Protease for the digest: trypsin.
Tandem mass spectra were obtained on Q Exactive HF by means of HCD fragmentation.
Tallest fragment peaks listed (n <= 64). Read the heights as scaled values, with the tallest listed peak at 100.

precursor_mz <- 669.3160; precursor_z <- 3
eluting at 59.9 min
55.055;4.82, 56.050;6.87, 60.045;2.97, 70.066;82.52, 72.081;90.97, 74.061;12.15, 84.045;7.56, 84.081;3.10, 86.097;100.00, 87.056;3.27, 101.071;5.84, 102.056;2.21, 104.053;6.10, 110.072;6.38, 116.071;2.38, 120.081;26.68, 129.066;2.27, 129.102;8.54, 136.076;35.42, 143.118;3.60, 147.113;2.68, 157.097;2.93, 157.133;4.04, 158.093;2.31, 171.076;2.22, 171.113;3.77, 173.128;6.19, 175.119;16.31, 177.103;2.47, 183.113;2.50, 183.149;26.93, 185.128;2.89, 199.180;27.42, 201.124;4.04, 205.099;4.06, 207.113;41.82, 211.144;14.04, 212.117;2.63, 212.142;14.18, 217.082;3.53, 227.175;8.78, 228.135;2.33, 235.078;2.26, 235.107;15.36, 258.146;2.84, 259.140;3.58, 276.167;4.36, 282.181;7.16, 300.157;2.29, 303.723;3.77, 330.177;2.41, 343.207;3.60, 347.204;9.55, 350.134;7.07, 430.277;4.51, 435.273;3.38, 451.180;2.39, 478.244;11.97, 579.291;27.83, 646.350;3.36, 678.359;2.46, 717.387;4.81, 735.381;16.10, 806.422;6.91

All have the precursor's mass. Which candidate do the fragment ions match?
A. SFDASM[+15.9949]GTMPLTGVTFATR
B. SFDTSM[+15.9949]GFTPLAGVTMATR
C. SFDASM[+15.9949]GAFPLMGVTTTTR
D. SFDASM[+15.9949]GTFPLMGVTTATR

B
Matched b and y ions stand at 5 for A, 11 for B, 4 for C and 5 for D.

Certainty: 99%
Matched peaks: 175.119 -> y1; 276.167 -> y2; 347.204 -> y3; 478.244 -> y4; 579.291 -> y5; 678.359 -> y6; 735.381 -> y7; 806.422 -> y8; 235.107 -> b2; 350.134 -> b3; 451.180 -> b4; 158.093 -> y1-NH3; 259.140 -> y2-NH3; 330.177 -> y3-NH3; 60.045 -> a1; 207.113 -> a2; 101.071 -> int(AG-CO); 129.066 -> int(AG); 129.102 -> int(GV-CO); 157.097 -> int(GV); 157.133 -> int(LA-CO); 173.128 -> int(VT-CO); 177.103 -> int(GF-CO); 183.113 -> int(VT-H2O); 183.149 -> int(PL-CO); 185.128 -> int(LA); 201.124 -> int(VT); 205.099 -> int(GF); 211.144 -> int(PL); 217.082 -> int(DT); 228.135 -> int(AGV); 258.146 -> int(GVT); 282.181 -> int(PLA); 70.066 -> immonium P; 72.081 -> immonium V; 74.061 -> immonium T; 86.097 -> immonium L/I; 104.053 -> immonium M; 120.081 -> immonium F